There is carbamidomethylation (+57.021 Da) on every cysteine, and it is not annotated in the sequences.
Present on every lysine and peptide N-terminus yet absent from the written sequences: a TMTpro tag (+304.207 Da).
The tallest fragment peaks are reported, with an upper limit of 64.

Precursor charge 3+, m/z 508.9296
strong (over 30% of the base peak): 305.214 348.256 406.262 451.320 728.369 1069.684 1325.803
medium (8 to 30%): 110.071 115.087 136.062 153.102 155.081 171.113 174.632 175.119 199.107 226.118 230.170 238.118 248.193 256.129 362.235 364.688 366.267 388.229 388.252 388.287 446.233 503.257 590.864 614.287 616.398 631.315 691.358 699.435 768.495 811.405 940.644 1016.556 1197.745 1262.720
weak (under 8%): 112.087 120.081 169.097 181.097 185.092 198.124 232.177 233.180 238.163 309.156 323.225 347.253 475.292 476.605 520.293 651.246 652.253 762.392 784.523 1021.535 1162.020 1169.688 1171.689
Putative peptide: TPIT(+79.97)PQDVNR 99%
Elemental formula: C56[13C]7H107N16[15N]2O23P; Calculated mass: 1523.7670 Da; Explained intensity: 33%; Bonds covered: 7 of 9; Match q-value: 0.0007; Source protein: Nipped-B protein (Nipbl, A0A0G2K0J4); Protein's organism: Rattus norvegicus
Annotated peaks: 112.087 (immonium R-NH3), 175.119 (y1), 305.214 (whole tag), 364.688 (y6 2+), 388.229 (y3), 406.262 (b1), 503.257 (y4), 614.287 (y5-NH3), 616.398 (b3), 631.315 (y5), 699.435 (b4-H3PO4), 728.369 (y6), 811.405 (y7-H3PO4), 1021.535 (y9-H3PO4)

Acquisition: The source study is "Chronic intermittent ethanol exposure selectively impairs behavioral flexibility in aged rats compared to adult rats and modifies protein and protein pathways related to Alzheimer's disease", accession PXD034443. Source organism: Rattus norvegicus. Sample details: material: hippocampus; time: aged (70 weeks old at start); extract: phosphopeptide enrichment; tmt mix: ethanol gavage and water gavage rats; fraction: 5. Peptides were generated by digestion with trypsin. Spectrometer: Q Exactive HF.